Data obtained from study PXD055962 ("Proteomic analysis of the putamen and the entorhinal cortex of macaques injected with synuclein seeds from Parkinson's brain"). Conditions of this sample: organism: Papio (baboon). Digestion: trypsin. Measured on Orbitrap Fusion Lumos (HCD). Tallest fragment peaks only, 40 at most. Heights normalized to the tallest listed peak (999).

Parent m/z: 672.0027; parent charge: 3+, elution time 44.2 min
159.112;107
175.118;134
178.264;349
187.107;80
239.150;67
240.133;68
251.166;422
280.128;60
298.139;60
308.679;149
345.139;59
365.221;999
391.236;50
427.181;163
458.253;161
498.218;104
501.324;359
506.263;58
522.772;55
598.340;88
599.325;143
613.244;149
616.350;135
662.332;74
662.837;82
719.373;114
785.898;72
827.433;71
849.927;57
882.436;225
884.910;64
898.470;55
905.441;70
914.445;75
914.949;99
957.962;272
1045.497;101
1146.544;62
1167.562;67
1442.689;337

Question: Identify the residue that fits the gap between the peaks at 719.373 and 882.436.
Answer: Subtraction gives 163.063, which matches the residue mass of tyrosine (Y) (163.063).

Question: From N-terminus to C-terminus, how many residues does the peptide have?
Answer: The peptide has 17 residues.

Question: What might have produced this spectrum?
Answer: VSEQKPQATYYNVDMLK
ID confidence: confident

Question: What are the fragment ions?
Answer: y3 +MLK = 391.236, y4 +D = 506.263, y6 +NV = 719.373, y7 +Y = 882.436, y8 +Y = 1045.497, y9 +T = 1146.544, y12 +PQA = 1442.689, y13^2 +K = 785.898, y14^2 +Q = 849.927, y15^2 +E = 914.445, y16^2 +S = 957.962, b2 +VS = 187.107, y15-H2O^2 = 905.441, b3-H2O = 298.139, b4-NH3 = 427.181, a2 = 159.112, internal SEQ = 345.139, y15^2 iso1 = 914.949

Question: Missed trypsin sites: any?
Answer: There are none.